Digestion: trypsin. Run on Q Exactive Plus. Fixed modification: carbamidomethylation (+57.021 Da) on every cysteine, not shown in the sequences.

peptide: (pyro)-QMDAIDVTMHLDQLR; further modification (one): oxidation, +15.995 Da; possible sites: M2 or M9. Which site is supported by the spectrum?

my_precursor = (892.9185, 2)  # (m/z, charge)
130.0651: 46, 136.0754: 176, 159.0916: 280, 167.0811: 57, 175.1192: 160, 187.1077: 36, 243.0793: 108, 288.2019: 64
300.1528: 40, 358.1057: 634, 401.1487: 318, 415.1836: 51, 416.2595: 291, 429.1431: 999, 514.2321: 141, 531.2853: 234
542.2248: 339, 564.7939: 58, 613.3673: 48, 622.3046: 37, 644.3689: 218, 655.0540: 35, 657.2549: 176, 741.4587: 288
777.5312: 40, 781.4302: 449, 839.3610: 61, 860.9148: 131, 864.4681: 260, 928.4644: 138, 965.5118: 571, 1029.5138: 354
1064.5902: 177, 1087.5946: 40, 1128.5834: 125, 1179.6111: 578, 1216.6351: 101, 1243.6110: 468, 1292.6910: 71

With the modification on M9 there is a fit to b_3 at 358.1057, b_4 at 429.1431 and y_10 at 1243.6110; with it on M2 there is not. The location is M9: (pyro)-QMDAIDVTM(ox)HLDQLR.

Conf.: 99%
Peak assignments:
y_1	175.1192
b_2	243.0793
y_2	288.2019
internal DAI	300.1528
b_3	358.1057
a_4	401.1487
internal DAID	415.1836
y_3	416.2595
b_4	429.1431
a_5	514.2321
y_4	531.2853
b_5	542.2248
y_9^2	564.7939
y_10^2	622.3046
y_5	644.3689
b_6	657.2549
y_6	781.4302
b_8-H2O	839.3610
parent-CH4SO^2	860.9148
y_7-CH4SO	864.4681
y_7	928.4644
y_8-CH4SO	965.5118
y_8	1029.5138
y_9	1128.5834
y_10-CH4SO	1179.6111
y_10	1243.6110
y_11-CH4SO	1292.6910